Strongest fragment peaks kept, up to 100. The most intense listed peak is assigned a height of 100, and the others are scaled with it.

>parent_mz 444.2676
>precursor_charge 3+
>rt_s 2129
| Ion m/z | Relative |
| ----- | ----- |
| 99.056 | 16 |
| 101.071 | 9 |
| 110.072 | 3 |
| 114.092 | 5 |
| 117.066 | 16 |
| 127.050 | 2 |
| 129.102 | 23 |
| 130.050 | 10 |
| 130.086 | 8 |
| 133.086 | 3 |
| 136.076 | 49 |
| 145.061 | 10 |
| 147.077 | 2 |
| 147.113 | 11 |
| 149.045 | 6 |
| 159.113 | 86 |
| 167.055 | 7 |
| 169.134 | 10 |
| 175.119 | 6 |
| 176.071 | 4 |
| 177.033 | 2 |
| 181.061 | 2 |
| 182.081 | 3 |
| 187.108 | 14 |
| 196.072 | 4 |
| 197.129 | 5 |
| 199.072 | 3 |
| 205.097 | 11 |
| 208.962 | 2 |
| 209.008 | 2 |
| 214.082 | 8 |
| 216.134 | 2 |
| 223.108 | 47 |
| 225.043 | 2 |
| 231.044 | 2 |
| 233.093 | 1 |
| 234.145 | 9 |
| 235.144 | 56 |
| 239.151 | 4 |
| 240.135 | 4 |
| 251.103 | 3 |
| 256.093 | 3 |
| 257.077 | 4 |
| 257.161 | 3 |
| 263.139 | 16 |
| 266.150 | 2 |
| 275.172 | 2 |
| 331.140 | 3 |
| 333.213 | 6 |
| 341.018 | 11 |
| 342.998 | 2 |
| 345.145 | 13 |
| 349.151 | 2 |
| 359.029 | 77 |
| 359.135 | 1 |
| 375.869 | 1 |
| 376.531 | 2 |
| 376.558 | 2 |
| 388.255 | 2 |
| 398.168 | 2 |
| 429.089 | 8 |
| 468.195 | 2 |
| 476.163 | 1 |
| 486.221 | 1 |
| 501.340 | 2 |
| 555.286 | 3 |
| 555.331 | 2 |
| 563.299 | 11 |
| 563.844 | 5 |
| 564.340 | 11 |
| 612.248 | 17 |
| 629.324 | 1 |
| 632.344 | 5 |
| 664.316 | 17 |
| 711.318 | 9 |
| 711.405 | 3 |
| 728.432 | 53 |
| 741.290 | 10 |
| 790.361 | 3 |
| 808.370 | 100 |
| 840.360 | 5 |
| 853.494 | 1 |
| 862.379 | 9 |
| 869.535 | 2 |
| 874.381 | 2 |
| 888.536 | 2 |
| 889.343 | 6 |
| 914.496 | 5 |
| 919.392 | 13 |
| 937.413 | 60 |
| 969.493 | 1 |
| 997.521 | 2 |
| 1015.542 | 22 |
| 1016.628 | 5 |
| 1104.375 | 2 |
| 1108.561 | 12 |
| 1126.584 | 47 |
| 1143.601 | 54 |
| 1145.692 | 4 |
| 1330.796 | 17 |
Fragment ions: 147.113 (y1); 275.172 (y2); 388.255 (y3); 501.340 (y4); 888.536 (y7); 1016.628 (y8); 187.108 (b2); 129.102 (y1-H2O); 130.086 (y1-NH3); 257.161 (y2-H2O); 564.340 (y9-NH3^2); 159.113 (a2); 1330.796 (precursor); 101.071 (imm(Q))
Match: SVQKQMKILQK
Estimated probability: 90%
Could also be: none close
Modifications: none
Elemental formula: C58H107N17O16S
Calculated monoisotopic mass: 1329.7802 Da
Precursor mass error: +0.5 ppm
Matched intensity: 17%
Cleavages seen: 7 of 10
Protein: Gamma-taxilin (TXLNG, Q9NUQ3)
Neutral mass: 1329.781 Da
Order not fixed by the main ion series: S1-V2, Q5-K7

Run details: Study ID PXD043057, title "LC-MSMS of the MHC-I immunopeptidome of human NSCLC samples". Source organism: Homo sapiens. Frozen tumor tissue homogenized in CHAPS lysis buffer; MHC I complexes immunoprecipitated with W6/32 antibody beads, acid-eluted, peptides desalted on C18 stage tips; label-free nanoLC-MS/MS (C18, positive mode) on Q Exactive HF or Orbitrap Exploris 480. Sample conditions: material: lung tumor tissue; clinical group: non-small cell lung carcinoma; extract: MHC class I immunoprecipitation (W6/32), eluted peptides. A protease was not used on the sample before the peptides were measured.